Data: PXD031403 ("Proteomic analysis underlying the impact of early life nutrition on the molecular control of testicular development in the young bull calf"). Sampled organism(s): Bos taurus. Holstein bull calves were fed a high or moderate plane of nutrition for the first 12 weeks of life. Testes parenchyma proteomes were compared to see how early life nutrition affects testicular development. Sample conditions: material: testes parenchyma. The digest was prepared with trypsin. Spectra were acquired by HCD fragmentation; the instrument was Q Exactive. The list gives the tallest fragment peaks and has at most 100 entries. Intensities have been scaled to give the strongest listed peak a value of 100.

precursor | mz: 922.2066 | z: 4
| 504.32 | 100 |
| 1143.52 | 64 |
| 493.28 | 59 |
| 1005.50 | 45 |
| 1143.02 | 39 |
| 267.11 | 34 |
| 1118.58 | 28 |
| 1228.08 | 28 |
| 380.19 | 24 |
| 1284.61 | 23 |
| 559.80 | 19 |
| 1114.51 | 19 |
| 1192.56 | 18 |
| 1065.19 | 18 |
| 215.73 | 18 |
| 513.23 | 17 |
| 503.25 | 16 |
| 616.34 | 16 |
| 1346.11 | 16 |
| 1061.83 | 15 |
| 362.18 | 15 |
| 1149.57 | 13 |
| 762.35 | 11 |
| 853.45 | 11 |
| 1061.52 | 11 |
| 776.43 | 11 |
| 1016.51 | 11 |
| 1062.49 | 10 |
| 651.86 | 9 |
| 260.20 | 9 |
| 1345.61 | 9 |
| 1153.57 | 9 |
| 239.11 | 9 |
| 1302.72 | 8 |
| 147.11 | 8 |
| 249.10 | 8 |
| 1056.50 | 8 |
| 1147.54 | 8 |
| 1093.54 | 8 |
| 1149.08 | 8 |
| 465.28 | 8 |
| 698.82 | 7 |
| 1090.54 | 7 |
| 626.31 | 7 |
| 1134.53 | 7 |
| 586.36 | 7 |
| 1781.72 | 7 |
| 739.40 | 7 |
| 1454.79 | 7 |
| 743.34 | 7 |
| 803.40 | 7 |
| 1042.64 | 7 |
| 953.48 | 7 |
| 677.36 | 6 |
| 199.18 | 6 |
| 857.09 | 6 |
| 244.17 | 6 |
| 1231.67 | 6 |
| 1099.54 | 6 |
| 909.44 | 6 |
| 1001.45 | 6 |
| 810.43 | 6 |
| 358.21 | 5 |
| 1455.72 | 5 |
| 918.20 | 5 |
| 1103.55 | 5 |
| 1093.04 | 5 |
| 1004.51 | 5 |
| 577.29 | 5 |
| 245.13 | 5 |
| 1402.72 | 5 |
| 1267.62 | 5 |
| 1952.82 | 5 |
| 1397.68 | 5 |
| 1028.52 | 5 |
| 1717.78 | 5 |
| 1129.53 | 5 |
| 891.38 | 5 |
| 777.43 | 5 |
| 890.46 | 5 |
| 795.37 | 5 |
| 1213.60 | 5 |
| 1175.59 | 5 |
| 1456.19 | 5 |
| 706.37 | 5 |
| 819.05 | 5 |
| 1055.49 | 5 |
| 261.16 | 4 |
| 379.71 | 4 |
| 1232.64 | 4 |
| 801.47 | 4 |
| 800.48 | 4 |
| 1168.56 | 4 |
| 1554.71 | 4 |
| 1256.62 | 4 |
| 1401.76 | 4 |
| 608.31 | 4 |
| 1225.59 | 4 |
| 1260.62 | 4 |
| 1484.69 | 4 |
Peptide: HELLPSVNDIIAVGPEHFYATNDHYFSDPFLK [confident]
Modified residues: none | Theoretical neutral mass: 3684.7889 Da | Precursor error: +2.3 ppm | Bonds covered: 22 of 31 | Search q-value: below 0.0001 | Source protein: Serum paraoxonase/arylesterase 2 (PON2, Q58DS7) | Taxon: Bos taurus | Order not shown by the fragments: H1-E2, P5-S6, P15-E16, H17-F18, A20-D23, S27-D28, P29-F30
Annotation: {"147.11": "y1", "239.11": "a2", "245.13": "int PF", "249.10": "b2-H2O", "260.20": "y2", "267.11": "b2", "358.21": "int PFL", "362.18": "b3-H2O", "379.71": "b7-H2O²⁺", "380.19": "b3", "465.28": "a4", "493.28": "b4", "503.25": "b9²⁺", "504.32": "y4", "513.23": "int PSVND", "559.80": "b10²⁺", "577.29": "y9²⁺", "616.34": "b11²⁺", "626.31": "int PSVNDI", "651.86": "b12²⁺", "677.36": "b6", "706.37": "y6", "743.34": "y18³⁺", "762.35": "y19³⁺", "776.43": "b7", "795.37": "y20³⁺", "819.05": "y21³⁺", "853.45": "y7", "890.46": "b8", "1001.45": "y16²⁺", "1005.50": "b9", "1016.51": "y8", "1065.19": "y28³⁺", "1093.54": "b20-NH3²⁺", "1114.51": "y18²⁺", "1118.58": "b10", "1143.02": "y19²⁺", "1143.52": "y19²⁺ isotope", "1153.57": "y9", "1192.56": "y20²⁺", "1228.08": "y21²⁺", "1231.67": "b11", "1284.61": "y22²⁺", "1302.72": "b12", "1401.76": "b13", "1554.71": "y13", "1717.78": "y14"}